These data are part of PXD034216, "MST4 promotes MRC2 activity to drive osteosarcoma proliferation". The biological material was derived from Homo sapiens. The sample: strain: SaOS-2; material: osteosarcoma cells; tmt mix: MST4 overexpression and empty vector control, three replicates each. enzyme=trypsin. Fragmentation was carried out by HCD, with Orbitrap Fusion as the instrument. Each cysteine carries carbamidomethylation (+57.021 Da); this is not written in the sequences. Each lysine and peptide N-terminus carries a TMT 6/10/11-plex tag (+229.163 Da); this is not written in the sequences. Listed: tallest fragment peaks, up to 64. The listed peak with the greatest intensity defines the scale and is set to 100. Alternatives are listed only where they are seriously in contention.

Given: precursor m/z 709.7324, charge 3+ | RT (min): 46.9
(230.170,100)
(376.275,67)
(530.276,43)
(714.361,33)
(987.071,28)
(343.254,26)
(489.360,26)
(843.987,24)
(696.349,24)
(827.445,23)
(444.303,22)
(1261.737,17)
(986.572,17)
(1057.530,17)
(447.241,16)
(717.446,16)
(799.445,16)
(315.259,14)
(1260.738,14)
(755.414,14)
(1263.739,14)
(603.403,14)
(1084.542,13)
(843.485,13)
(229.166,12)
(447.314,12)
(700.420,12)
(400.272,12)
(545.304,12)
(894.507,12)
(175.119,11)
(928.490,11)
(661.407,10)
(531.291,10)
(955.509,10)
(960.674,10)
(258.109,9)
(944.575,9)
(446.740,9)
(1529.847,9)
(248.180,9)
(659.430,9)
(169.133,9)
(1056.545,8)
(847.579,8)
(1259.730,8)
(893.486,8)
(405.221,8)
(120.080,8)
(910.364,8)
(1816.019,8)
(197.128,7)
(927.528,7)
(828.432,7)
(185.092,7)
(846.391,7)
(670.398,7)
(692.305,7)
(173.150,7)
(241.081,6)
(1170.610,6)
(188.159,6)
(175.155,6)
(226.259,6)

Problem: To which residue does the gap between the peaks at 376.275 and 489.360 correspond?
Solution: Difference 113.085, in line with leucine or isoleucine (L/I) (residue mass 113.084).

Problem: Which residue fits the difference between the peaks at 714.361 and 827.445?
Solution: Subtraction gives 113.084, which matches the residue mass of leucine or isoleucine (L/I) (113.084).

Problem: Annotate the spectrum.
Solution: 376.275 y1, 489.360 y2, 603.403 y3, 717.446 y4, 944.575 y6, 530.276 b3, 714.361 b5, 827.445 b6, 955.509 b7, 1084.542 b8, 700.420 y4-NH3, 696.349 b5-H2O, 799.445 a6, 1056.545 a8, 230.170 whole tag

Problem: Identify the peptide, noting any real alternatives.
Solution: ANDPSLQEVNLNNIK
Estimated confidence: 99%

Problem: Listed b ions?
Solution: b3, b5, b6, b7 and b8.

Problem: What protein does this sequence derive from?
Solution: Tropomodulin-2 (TMOD2, Q9NZR1), residues 194 to 208.

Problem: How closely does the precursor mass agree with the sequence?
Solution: Calculated m/z: 709.7319; error: +0.8 ppm.